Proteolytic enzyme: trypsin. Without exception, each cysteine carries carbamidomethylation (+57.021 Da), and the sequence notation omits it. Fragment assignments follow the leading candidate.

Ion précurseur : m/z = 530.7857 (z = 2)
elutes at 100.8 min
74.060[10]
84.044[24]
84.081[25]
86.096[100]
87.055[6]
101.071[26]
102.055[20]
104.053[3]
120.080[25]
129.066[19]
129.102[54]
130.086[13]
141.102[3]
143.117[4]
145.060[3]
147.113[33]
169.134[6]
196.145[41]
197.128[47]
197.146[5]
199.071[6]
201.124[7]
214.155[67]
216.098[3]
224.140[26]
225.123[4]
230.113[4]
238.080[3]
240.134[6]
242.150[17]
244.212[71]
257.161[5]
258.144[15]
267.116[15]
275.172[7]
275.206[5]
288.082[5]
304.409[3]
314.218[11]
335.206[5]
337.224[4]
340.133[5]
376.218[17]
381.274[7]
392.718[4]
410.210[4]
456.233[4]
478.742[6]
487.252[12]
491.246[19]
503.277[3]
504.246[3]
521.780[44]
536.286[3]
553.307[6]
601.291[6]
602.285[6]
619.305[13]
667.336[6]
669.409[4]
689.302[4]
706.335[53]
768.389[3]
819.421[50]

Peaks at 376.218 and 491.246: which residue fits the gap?
The gap is 115.028, which matches aspartate (D), residue mass 115.027.

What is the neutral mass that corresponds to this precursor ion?
With 1.00728 as the proton mass, (m/z − 1.00728) × 2 = 1059.557 Da.

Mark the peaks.
y1+ +K	147.113
y2+ +Q	275.172
y3+ +T	376.218
y4+ +D	491.246
y5+ +Q	619.305
y6+ +S	706.335
y7+ +L	819.421
y7++	410.210
b2+ +QI	242.150
y1-H2O+	129.102
y1-NH3+	130.086
y2-H2O+	257.161
y2-NH3+	258.144
y5-H2O+	601.291
b2-H2O+	224.140
b2-NH3+	225.123
b3-H2O+	337.224
b6-H2O+	667.336
b7-H2O+	768.389
a1+	101.071
a2+	214.155
parent-H2O++	521.780
int. LS	201.124
int. SQ	216.098
int. TQ	230.113
immonium T	74.060
immonium Q-NH3	84.044
immonium K-NH3	84.081
immonium L/I	86.096

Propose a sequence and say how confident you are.
QILSQDTQK
P(correct): 0.99
Lower-ranked matches: none in contention

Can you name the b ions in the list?
b2.

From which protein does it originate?
LapA family protein (EC518_00585, A0A438Y0N8, Helicobacter pylori), residues 83 to 91 (other genes whose proteins hold it: 36).

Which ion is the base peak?
What appears at m/z 86.096 is immonium L/I, namely the immonium ion of leucine or isoleucine.